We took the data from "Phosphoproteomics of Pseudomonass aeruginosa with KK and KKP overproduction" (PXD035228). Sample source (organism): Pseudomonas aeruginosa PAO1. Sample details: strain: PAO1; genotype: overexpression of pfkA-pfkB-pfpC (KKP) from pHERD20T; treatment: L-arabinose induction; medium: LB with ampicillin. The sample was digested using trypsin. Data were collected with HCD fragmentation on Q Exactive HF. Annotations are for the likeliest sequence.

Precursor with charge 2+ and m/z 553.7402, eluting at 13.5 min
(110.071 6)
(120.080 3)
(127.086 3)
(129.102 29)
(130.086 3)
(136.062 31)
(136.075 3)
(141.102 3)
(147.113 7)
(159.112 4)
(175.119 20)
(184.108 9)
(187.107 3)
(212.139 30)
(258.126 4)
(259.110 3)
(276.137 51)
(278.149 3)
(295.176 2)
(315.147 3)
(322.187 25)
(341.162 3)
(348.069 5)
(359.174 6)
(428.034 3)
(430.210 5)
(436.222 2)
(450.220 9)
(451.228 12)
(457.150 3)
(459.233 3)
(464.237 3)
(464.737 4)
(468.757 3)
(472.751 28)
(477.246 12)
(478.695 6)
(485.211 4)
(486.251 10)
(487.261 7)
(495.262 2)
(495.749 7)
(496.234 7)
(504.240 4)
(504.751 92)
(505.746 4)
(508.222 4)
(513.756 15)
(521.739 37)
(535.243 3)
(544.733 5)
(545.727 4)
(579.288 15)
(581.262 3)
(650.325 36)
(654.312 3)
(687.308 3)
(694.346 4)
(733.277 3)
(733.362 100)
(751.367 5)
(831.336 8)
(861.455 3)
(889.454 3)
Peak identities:
F immonium: 120.08
y1: 175.12
b2-CH4SO: 212.14
b2-H2O: 258.13
b2-NH3: 259.11
b2: 276.14
y2: 322.19
b3-H3PO4: 359.17
b4-H3PO4: 430.21
y3: 451.23
b3: 457.15
precursor-H3PO4²⁺: 504.75
precursor-CH4SO²⁺: 521.74
precursor-H2O²⁺: 544.73
y4: 579.29
y5: 650.33
b6-H3PO4: 687.31
y6-H3PO4: 733.36
y6: 831.34
y7-H3PO4: 861.46
Match: M(ox)KT(ph)AQEFR, 0.99
Modifications: oxidation on M1 and phosphorylation on T3; Chemical formula: C43H72N13O17PS; Theoretical neutral mass: 1105.4627 Da; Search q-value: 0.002; Organism: Pseudomonas aeruginosa; Precursor neutral mass: 1105.466 Da; Order taken from the database: M1-K2